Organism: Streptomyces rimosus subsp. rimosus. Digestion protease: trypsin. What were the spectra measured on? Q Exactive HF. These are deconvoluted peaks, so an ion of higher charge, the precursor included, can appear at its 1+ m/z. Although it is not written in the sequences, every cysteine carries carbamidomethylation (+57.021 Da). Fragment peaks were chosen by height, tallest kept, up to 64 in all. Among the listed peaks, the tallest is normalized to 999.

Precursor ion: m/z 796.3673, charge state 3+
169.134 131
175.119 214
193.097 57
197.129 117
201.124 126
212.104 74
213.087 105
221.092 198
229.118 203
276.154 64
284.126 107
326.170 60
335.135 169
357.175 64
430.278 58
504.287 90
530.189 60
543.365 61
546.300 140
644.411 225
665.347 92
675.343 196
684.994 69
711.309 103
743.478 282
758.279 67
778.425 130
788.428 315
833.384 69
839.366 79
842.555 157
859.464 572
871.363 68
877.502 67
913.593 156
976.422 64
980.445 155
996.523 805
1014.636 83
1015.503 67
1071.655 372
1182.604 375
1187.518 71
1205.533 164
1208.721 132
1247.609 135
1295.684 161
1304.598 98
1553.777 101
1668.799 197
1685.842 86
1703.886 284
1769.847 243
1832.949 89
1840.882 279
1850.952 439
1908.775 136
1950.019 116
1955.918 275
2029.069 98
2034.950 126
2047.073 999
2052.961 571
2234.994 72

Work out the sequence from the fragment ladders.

Charge 3+ and m/z 796.3673 put the neutral mass of the precursor at 2386.080 Da.

Reading the y ions from the C-terminus, with water plus a proton (19.018) as the start:
y1 175.119: +156.101 = R
y 546.300: +371.181 = residues left unassigned
y 675.343: +129.043 = E
y 788.428: +113.085 = L/I
y 859.464: +71.036 = A
y 996.523: +137.059 = H
y 1182.604: +186.081 = W
y 1295.684: +113.080 = L/I
y 1553.777: +258.093 = a mass that would fit E + E
y 1668.799: +115.022 = D
y 1769.847: +101.048 = T
y 1840.882: +71.035 = A
y 1955.918: +115.036 = D
y 2052.961: +97.043 = P
How far from the last y ion to MH+? 334.13 = residues left unassigned

The b-ion series, read from the N-terminus, with a start of 1.007 (one proton):
b2 221.092: +220.085 = a mass that would fit G + Y
b3 335.135: +114.043 = N

From these steps alone: [220.085]NPDATD[258.093]LWHALE[371.181]R. Any L could be I.

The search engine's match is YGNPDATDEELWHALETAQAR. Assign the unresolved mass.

220.085 Da is YG, whose residues add up to 220.085.
258.093 Da is EE, whose residues add up to 258.085.
371.181 Da is TAQA, whose residues add up to 371.180.
Total: 2386.083 Da calculated, 2386.080 Da from the precursor.

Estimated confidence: secure
Matched peaks: [(996.52, "y9"), (859.46, "y8"), (2052.96, "y18"), (1182.60, "y10"), (788.43, "y7"), (1840.88, "y16"), (1955.92, "y17"), (1769.85, "y15"), (175.12, "y1"), (221.09, "b2"), (1668.80, "y14"), (675.34, "y6"), (335.14, "b3"), (1295.68, "y11"), (546.30, "y5"), (2034.95, "y18-18"), (284.13, "internal PDA"), (213.09, "internal PD"), (1553.78, "y13"), (212.10, "internal NP"), (684.99, "y18(3+)"), (530.19, "b5-17"), (193.10, "a2")]